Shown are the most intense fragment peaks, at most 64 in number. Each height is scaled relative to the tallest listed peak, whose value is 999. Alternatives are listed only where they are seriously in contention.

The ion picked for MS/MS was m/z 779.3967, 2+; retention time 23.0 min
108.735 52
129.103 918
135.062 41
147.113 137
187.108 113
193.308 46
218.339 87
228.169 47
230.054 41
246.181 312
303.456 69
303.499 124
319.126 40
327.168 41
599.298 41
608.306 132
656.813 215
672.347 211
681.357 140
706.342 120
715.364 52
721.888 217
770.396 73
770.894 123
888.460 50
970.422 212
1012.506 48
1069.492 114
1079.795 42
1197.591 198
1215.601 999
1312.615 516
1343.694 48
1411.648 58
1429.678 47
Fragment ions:
147.11: y_1 +K
246.18: y_2 +V
888.46: y_8
1215.60: y_11 +PTE
608.31: y_11++
1343.69: y_12 +K
672.35: y_12++
721.89: y_13++ +V
1012.51: b_9
1197.59: b_11 +GQ
599.30: b_11++
1312.62: b_12 +D
656.81: b_12++
706.34: b_13++ +V
129.10: y_1-H2O
187.11: a_2
770.40: parent-H2O++
770.89: parent-NH3++
Proposed sequence: DVKPTERGEGQDVK, high
PTMs: none | Error: -0.4 ppm | Bonds covered: 8 of 13 | Protein's organism: Drosophila melanogaster | Order taken from the database: P4-E6, R7-E9, G10-Q11

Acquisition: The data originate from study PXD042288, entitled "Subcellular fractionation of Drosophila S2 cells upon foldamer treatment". Biological source: Drosophila melanogaster. Recorded for this sample: material: cultured cells; medium: Schneider's Drosophila medium; time: 48 h. Enzyme: trypsin. Tandem mass spectra were obtained on Q Exactive HF by means of HCD fragmentation.